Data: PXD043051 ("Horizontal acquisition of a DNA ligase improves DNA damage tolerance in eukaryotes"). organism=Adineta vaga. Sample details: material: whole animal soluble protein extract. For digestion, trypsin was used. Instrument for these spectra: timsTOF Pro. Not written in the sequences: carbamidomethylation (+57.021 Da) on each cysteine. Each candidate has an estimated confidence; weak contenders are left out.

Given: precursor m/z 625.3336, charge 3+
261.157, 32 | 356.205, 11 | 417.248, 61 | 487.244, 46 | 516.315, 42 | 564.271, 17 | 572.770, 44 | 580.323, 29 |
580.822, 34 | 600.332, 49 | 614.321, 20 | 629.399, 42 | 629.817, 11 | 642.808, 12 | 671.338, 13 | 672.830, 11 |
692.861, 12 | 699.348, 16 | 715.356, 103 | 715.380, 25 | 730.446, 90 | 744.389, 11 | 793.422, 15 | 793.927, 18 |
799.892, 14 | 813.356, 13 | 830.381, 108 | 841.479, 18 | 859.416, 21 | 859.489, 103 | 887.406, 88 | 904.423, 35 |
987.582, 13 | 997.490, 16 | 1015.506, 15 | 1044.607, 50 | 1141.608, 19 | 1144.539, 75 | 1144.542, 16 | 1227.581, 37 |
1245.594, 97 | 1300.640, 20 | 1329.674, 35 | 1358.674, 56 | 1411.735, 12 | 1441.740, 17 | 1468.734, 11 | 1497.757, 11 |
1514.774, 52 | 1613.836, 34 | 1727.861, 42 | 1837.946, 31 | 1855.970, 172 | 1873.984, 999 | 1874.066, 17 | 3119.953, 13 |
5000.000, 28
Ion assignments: y2 +NK (261.157), y4 +GV (417.248), y5 +V (516.315), y6 +I (629.399), y7 +T (730.446), y8 +E (859.489), y9 +K (987.582), y10 +G (1044.607), y11++ +D (580.323), b3 +RQA (356.205), b4 +M (487.244), b5 +I (600.332), b6 +D (715.356), b7 +D (830.381), b8 +G (887.406), b9 +K (1015.506), b10 +E (1144.542), b10++ (572.770), b11 +T (1245.594), b12 +I (1358.674), b14 +VG (1514.774), b15 +V (1613.836), b16 +N (1727.861), y8-H2O (841.479), b7-NH3 (813.356), b9-H2O (997.490), b11-H2O (1227.581), b14-NH3 (1497.757), a8 (859.416), precursor (1873.984), y11++ M+1 (580.822)
Assignment: RQAMIDDGKETIVGVNK
ID confidence: confident, 99%
Precursor error: +3.3 ppm
Intensity explained: 78%
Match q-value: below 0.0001
Observed mass: 1872.979 Da